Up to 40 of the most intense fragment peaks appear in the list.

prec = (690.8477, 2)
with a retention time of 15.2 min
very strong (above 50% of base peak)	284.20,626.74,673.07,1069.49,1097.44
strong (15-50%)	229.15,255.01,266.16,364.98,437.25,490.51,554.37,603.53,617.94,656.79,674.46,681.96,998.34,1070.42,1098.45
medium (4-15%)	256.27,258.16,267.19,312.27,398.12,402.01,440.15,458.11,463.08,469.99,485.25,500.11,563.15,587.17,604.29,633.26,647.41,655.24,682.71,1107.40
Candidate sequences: {"GSEPSRPAESVHK": "99%"}
Modified residues: none | Calculated monoisotopic mass: 1379.6793 Da | Precursor error: +1.1 ppm | Matched intensity: 44% | Backbone bonds with an ion: 6 of 12 | Source protein: Polyketide synthase PksL (pksL, Q05470) | Location: 973-985 | Neutral mass: 1379.681 Da | Order taken from the database: G1-E3, P4-S5, R6-E9
Fragment matches:
| m/z | ion |
|---|---|
| 284.20 | y2 |
| 1097.44 | b11 |
| 266.16 | y2-H2O |
| 617.94 | b12++ |
| 681.96 | precursor-H2O++ |
| 1098.45 | b11 isotope |
| 554.37 | y10++ |
| 998.34 | b10 |
| 1107.40 | y10 |
| 469.99 | y4 |
| 458.11 | b5 |
| 440.15 | b5-H2O |

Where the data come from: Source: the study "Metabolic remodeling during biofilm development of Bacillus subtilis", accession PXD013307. The specimen is from Bacillus subtilis subsp. subtilis NCIB 3610 = ATCC 6051 = DSM 10. Recorded for this sample: strain: NCIB 3610; material: pellicle biofilm cells; time: 32 h. The peptides come from proteins digested with trypsin. How were the ions fragmented? By HCD. Fragment tolerance: 0.5 m/z.